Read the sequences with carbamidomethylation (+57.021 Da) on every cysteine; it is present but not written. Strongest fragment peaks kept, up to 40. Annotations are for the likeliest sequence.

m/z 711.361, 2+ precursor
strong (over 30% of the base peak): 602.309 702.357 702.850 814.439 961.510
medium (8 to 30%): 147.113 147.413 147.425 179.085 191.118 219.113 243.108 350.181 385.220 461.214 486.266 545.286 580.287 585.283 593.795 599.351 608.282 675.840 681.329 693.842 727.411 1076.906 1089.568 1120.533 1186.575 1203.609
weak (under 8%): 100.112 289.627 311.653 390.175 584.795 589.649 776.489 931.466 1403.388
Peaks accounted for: 147.11 [y1], 385.22 [y3], 486.27 [y4], 599.35 [y5], 727.41 [y6], 814.44 [y7], 961.51 [y8], 1089.57 [y9], 545.29 [y9^2], 1203.61 [y10], 602.31 [y10^2], 675.84 [y11^2], 219.11 [b2], 461.21 [b4], 608.28 [b5], 1186.58 [y10-NH3], 593.80 [y10-NH3^2], 1120.53 [b10-H2O], 191.12 [a2], 580.29 [a5], 702.36 [prec-H2O^2], 702.85 [prec-NH3^2], 243.11 [int. NQ], 390.18 [int. FNQ]
Proposed peptides: {"AFNQFSQLTTHK": 0.99}
Modified residues: none
Monoisotopic mass: 1420.7099 Da
Intensity explained: 81%
Residues the ladder does not order: T10-H11

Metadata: Experimental condition: run type: standard. Peptide fragmentation: HCD. The sample consists of synthetic peptides.